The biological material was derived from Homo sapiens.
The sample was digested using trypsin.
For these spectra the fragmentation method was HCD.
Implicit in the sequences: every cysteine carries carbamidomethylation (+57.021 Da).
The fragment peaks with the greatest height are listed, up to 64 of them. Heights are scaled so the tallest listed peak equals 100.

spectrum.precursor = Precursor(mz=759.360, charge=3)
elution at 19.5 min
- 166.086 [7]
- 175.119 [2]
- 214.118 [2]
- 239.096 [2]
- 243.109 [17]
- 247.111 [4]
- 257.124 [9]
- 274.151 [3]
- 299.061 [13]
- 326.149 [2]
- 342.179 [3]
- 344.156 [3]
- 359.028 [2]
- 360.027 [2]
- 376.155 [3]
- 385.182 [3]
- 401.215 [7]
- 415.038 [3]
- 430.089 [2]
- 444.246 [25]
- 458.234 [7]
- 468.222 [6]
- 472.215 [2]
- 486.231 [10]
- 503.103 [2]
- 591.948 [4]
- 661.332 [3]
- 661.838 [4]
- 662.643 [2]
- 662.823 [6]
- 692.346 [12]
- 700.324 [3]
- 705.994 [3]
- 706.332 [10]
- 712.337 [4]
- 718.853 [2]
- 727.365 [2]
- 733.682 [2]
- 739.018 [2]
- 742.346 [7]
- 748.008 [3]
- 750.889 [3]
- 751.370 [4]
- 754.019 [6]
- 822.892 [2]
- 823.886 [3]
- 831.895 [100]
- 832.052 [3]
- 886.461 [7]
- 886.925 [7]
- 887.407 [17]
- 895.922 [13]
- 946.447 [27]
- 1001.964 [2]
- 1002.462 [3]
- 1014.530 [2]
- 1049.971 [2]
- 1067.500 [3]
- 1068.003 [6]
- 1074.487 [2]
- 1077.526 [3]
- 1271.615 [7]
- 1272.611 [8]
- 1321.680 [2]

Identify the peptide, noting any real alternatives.
* [+43.0058]-VNQTQPEDTSGQQKPHPGER (prob. 0.99)

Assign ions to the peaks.
175.12,y(1)
243.11,internal NQ
257.12,b(2)
344.16,y(3)-NH3
385.18,b(3)
458.23,y(4)
468.22,b(4)-H2O
472.22,internal NQTQ
486.23,b(4)
661.33,y(12)++
661.84,y(12)++ 13C
692.35,y(6)
718.85,y(13)++
822.89,y(15)-H2O++
831.90,y(15)++
886.93,y(16)-H2O++
887.41,y(16)-NH3++
895.92,y(16)++
946.45,y(17)++
1001.96,y(18)-NH3++
1002.46,y(18)-NH3++ 13C
1067.50,y(19)++
1068.00,y(19)++ 13C

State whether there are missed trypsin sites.
None.